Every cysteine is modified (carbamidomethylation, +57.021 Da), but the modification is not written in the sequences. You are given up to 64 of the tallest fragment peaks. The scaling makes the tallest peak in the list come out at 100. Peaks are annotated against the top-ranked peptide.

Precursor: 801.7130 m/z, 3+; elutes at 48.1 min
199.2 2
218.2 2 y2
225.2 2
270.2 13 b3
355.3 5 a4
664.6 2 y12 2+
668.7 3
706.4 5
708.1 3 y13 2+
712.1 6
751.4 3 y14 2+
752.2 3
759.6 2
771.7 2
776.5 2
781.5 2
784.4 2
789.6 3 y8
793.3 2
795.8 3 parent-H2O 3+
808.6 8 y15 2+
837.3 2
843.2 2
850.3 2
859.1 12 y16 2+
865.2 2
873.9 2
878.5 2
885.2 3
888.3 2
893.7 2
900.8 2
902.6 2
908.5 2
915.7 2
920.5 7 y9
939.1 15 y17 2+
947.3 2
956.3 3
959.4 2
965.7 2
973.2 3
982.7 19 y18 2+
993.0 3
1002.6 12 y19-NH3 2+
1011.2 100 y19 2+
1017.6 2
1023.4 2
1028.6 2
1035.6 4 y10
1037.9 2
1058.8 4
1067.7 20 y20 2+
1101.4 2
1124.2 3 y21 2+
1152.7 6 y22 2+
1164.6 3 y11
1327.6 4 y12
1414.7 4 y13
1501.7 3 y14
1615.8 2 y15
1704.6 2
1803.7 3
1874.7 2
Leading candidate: VGLIGSCTNSSYEDMGRSTAVAK
Estimated confidence: 0.99
Elemental formula: C98H163N29O37S2
Calculated mass: 2402.1206 Da
Error: -1.4 ppm
Share of listed intensity explained: 72%
Backbone bonds with an ion: 16 of 22
From protein: Aconitate hydratase, mitochondrial (ACO2, A0A6J0T4R1)
Position in protein: 381-403
Species: Pogona vitticeps

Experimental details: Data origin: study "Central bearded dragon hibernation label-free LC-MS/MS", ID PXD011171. Species of origin: Pogona vitticeps. Proteins were digested with trypsin. The instrument in this experiment was Orbitrap Fusion Lumos. The fragment scans are low resolution (about ±0.5 m/z).